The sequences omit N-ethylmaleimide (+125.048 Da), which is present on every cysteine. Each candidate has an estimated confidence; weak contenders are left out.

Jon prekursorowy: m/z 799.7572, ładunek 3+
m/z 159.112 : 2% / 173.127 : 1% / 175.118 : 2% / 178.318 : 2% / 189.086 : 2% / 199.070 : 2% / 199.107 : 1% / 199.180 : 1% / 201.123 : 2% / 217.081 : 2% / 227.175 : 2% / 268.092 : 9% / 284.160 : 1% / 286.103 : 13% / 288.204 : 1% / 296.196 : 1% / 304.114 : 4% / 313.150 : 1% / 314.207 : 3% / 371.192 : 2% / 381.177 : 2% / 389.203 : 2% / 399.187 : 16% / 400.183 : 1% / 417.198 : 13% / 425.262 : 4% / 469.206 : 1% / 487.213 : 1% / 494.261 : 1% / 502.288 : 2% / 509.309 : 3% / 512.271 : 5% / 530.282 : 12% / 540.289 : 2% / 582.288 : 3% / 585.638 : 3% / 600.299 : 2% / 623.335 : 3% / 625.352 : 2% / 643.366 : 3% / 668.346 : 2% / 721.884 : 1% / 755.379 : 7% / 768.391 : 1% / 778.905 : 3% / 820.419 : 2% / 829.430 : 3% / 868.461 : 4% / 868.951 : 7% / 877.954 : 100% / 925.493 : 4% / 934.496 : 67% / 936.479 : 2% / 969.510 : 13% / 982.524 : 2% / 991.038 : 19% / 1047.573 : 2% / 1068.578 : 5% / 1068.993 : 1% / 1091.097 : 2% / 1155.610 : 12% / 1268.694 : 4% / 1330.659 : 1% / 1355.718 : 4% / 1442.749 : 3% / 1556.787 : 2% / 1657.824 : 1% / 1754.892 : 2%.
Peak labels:
y(1) +R 175.118
y(2) +L 288.204
y(3) +H 425.262
y(4) +D 540.289
y(5) +Q 668.346
y(6) +S 755.379
y(7) +L 868.461
y(8) +T 969.510
y(9) +V 1068.578
y(10) +S 1155.610
y(11) +L 1268.694
y(12) +S 1355.718
y(13) +S 1442.749
y(13)++ 721.884
y(14) +N 1556.787
y(14)++ 778.905
y(15)++ +T 829.430
y(16) +P 1754.892
y(16)++ 877.954
y(17)++ +L 934.496
y(18)++ +I 991.038
y(19)++ +L 1047.573
y(20)++ +S 1091.097
b(2) +DT 217.081
b(3) +S 304.114
b(4) +L 417.198
b(5) +I 530.282
b(6) +L 643.366
y(15)-H2O++ 820.419
y(16)-H2O++ 868.951
y(17)-H2O++ 925.493
y(18)-NH3++ 982.524
b(2)-H2O 199.070
b(3)-H2O 286.103
b(4)-H2O 399.187
b(5)-H2O 512.271
b(6)-H2O 625.352
a(2) 189.086
a(4) 389.203
a(5) 502.288
internal-SL-CO 173.127
internal-PT 199.107
internal-LI-CO 199.180
internal-SL 201.123
internal-LI 227.175
internal-SLI-H2O 296.196
internal-PTN 313.150
internal-SLI 314.207
internal-PTNS 400.183
internal-PTNSS 487.213
internal-PTNSSL 600.299
Possible peptides:
1) DTSLILPTNSSLSVTLSQDHLR - 99%
Modifications: none | Elemental formula: C102H173N29O37 | Error: -2.1 ppm | Backbone bonds with an ion: 20 of 21 | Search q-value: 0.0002 | Precursor neutral mass: 2396.250 Da | Order taken from the database: D1-T2

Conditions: Species listed for the study: Yarrowia lipolytica and Rhodotorula toruloides. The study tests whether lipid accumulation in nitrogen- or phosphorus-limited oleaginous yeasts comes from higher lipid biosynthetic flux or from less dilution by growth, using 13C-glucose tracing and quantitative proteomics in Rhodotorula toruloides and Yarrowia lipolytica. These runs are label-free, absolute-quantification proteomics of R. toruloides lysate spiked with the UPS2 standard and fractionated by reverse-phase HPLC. Experimental condition: strain: IFO0880; material: cells; method: label-free data-dependent acquisition, Orbitrap Fusion Lumos. Proteolysis: trypsin. Method used for fragmentation: HCD.